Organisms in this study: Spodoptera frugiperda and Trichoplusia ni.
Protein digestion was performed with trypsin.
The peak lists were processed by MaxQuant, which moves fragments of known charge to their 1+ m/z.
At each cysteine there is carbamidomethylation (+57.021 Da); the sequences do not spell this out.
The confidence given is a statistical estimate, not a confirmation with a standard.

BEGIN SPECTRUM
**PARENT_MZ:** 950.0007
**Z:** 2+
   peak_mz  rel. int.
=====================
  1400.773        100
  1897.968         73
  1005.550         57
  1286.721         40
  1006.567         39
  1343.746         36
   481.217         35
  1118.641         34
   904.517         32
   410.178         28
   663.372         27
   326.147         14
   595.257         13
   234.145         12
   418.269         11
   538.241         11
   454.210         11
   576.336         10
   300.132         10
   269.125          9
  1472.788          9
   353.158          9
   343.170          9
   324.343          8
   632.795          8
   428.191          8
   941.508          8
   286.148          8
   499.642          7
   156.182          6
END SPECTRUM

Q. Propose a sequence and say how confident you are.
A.
  GGAGGAGAGGPALTGALSSAALSK (high)

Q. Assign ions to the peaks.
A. y2 +SK = 234.145; y4 +AL = 418.269; y6 +SA = 576.336; y7 +S = 663.372; y10 +GAL = 904.517; y11 +T = 1005.550; y12 +L = 1118.641; y14 +PA = 1286.721; y15 +G = 1343.746; y16 +G = 1400.773; b5 = 300.132; b7 +AG = 428.191; b6-H2O = 353.158; b7-H2O = 410.178; b8-H2O = 481.217; b9-H2O = 538.241; b10-H2O = 595.257

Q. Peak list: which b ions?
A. b5 and b7.